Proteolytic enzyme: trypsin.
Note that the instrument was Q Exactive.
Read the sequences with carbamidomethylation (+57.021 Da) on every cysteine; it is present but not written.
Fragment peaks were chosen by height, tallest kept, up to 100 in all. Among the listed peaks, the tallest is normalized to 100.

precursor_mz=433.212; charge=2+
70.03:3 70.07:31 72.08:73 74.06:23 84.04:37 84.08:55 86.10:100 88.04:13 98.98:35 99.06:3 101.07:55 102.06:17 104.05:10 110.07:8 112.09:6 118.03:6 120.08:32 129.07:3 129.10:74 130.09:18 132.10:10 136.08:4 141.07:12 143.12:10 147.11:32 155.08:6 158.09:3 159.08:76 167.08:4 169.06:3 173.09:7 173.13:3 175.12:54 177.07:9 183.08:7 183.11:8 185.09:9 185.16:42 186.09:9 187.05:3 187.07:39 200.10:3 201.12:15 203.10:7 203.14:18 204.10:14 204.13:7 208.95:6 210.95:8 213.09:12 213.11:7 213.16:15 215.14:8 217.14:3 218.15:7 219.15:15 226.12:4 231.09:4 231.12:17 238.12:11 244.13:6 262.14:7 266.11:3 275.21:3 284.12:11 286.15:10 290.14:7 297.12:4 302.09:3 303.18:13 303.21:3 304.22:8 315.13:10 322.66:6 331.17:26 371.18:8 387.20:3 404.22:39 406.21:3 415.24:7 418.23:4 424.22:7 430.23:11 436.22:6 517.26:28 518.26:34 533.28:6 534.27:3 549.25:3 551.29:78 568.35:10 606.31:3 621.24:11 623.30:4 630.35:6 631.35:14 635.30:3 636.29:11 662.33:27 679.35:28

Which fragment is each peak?
175.12 [y1 +R] | 303.18 [y2 +Q] | 404.22 [y3 +T] | 551.29 [y4 +F] | 679.35 [y5 +Q] | 187.07 [b2 +DA] | 315.13 [b3 +Q] | 158.09 [y1-NH3] | 286.15 [y2-NH3] | 387.20 [y3-NH3] | 533.28 [y4-H2O] | 662.33 [y5-NH3] | 331.17 [y5-H2O²⁺] | 169.06 [b2-H2O] | 297.12 [b3-H2O] | 88.04 [a1] | 159.08 [a2] | 74.06 [imm. T] | 84.04 [imm. Q-NH3] | 101.07 [imm. Q] | 112.09 [imm. R-NH3] | 120.08 [imm. F]

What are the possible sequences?
* DAQFTQR: high, 99%

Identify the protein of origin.
Complexin-3 (CPLX3, G7MY72, Macaca mulatta), residues 59 to 65 (shared; other genes: 1).

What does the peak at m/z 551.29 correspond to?
m/z: 551.29 | Ion: y4 | Description: the last 4 residues (FTQR), charge 1+

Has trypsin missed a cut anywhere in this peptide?
None were missed.